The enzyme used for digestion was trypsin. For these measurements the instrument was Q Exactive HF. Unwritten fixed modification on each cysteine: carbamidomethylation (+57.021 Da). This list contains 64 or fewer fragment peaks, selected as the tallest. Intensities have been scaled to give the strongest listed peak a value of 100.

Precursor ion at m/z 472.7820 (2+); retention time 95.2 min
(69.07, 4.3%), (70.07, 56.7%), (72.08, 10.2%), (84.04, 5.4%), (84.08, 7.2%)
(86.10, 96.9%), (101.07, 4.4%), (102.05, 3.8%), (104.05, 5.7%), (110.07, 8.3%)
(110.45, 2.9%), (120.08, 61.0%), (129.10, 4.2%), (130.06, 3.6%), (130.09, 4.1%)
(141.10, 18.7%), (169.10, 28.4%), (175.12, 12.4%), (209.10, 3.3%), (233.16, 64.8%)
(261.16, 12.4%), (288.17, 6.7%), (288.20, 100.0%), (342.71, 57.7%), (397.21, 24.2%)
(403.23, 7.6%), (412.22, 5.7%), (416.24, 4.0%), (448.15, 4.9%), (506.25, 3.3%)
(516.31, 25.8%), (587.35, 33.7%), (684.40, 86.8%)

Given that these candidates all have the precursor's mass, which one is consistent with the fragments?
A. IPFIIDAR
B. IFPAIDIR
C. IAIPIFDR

It's B: IFPAIDIR. b and y ion matches: 3 for A, 9 for B and 2 for C.

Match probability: 0.99
Matched peaks: imm(P) = 70.07, imm(L/I) = 86.10, imm(F) = 120.08, internal-PA-CO = 141.10, internal-PA = 169.10, y1 = 175.12, a2 = 233.16, b2 = 261.16, y2 = 288.20, y6²⁺ = 342.71, internal-PAID = 397.21, y3 = 403.23, y7²⁺ = 416.24, y4 = 516.31, y5 = 587.35, y6 = 684.40